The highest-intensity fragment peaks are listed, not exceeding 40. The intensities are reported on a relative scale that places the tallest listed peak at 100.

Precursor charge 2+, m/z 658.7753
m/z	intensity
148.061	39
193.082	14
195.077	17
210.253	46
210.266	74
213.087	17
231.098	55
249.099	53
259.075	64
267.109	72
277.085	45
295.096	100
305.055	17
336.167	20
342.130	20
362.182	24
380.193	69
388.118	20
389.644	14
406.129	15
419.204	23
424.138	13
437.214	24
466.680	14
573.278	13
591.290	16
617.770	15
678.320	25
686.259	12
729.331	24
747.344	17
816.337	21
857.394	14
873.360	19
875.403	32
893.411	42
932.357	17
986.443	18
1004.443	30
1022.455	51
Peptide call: EHLGPGSSQEM[Oxidation]E
Confidence: near certain, 99%
Modifications: oxidation on M11
Error: +0.8 ppm
Cleavages seen: 8 of 11
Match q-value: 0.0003
Source protein: Secretogranin-2 (Scg2, Q03517)
Location: 549-560
Observed mass: 1315.536 Da
Specificity: one end was not made by the enzyme
Stretches of unproven order: E1-H2, P5-G6, S8-Q9
Explained peaks:
mz,ion
148.061,y1 +E
295.096,y2 +M[Oxidation]
424.138,y3 +E
267.109,b2 +EH
380.193,b3 +L
437.214,b4 +G
591.290,b6 +PG
678.320,b7 +S
893.411,b9 +SQ
1022.455,b10 +E
231.098,y2-CH4SO
277.085,y2-H2O
406.129,y3-H2O
816.337,y8-CH4SO
873.360,y9-CH4SO
986.443,y10-CH4SO
249.099,b2-H2O
362.182,b3-H2O
419.204,b4-H2O
573.278,b6-H2O
747.344,b8-H2O
875.403,b9-H2O
1004.443,b10-H2O

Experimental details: Sample organism: Mus musculus. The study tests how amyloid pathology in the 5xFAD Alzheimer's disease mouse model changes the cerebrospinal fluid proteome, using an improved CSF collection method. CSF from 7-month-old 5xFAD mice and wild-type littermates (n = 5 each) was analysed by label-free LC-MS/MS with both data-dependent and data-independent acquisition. Sample conditions: material: cerebrospinal fluid. Proteins were digested with trypsin. Precursors were fragmented using HCD; instrument: Q Exactive HF.